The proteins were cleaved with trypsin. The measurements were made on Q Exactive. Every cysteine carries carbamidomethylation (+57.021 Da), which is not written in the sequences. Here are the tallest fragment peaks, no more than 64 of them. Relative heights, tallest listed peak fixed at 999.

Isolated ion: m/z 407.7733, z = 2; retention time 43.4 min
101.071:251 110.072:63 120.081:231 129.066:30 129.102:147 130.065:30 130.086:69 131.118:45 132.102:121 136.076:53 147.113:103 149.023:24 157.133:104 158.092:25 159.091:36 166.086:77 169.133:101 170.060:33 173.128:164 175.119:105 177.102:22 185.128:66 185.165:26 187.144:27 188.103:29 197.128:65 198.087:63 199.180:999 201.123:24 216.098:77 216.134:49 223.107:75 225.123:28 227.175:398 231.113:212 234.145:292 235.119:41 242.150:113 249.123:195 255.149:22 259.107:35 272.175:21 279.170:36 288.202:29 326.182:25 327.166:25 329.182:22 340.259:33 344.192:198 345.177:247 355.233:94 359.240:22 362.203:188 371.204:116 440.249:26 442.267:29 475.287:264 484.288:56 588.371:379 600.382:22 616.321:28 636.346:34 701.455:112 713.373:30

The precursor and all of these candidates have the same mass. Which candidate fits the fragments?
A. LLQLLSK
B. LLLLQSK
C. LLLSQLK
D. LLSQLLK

B

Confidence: 99%
Annotated peaks:
  199.180 a2
  227.175 b2
  588.371 y5
  234.145 y2
  475.287 y4
  101.071 imm. Q
  345.177 y3-NH3
  344.192 y3-H2O
  362.203 y3
  129.102 y1-H2O
  242.150 internal-LQ
  701.455 y6
  147.113 y1
  355.233 internal-LLQ
  216.098 internal-QS
  130.086 y1-NH3
  198.087 internal-QS-H2O
  216.134 y2-H2O
  340.259 b3
  442.267 internal-LLQS
  188.103 internal-QS-CO
  329.182 internal-LQS